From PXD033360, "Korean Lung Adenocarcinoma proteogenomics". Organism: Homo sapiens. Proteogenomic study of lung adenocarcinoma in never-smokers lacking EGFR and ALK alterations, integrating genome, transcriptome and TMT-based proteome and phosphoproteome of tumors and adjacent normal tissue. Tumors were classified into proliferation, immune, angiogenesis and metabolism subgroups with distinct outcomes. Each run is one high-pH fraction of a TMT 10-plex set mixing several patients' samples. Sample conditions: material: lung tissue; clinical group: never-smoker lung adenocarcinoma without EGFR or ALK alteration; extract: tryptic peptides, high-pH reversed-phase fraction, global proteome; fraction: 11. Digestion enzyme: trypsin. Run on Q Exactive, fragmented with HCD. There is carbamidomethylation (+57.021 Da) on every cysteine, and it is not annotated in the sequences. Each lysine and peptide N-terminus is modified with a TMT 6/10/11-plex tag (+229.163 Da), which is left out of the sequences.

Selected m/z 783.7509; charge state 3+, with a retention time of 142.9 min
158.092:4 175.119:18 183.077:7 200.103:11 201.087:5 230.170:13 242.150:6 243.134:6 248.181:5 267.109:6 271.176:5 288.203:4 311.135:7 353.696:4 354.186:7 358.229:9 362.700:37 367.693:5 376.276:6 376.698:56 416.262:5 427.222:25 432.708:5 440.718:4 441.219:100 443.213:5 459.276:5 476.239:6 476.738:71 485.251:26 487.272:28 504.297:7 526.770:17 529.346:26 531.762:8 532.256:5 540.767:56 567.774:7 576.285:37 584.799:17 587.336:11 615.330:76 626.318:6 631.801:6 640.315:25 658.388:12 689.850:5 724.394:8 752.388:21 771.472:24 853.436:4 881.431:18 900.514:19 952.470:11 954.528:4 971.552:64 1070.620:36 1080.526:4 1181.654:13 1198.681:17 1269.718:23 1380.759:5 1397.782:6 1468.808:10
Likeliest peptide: QEQHEAQAQVAELELQLR (0.99)
Error: +0.9 ppm; From protein: Nuclear mitotic apparatus protein 1 (NUMA1, Q14980); Precursor neutral mass: 2348.231 Da
Assignments: 158.092: y1-NH3; 175.119: y1; 183.077: int EA-H2O; 200.103: int AQ; 201.087: int EA; 230.170: intact tag; 242.150: int LQ; 243.134: int EL; 267.109: int HE; 271.176: y2-NH3; 288.203: y2; 358.229: b1; 367.693: b4-H2O 2+; 376.698: b4 2+; 416.262: y3; 432.708: b5-NH3 2+; 441.219: b5 2+; 443.213: int AELE; 459.276: a2; 476.738: b6 2+; 487.272: b2; 529.346: y4; 531.762: b7-H2O 2+; 532.256: b7-NH3 2+; 540.767: b7 2+; 567.774: b8-NH3 2+; 576.285: b8 2+; 587.336: a3; 615.330: b3; 631.801: b9-NH3 2+; 640.315: b9 2+; 658.388: y5; 689.850: b10 2+; 724.394: a4; 752.388: b4; 771.472: y6; 853.436: a5; 881.431: b5; 900.514: y7; 952.470: b6; 954.528: y8-NH3; 971.552: y8; 1070.620: y9; 1080.526: b7; 1181.654: y10-NH3; 1198.681: y10; 1269.718: y11; 1380.759: y12-NH3; 1397.782: y12; 1468.808: y13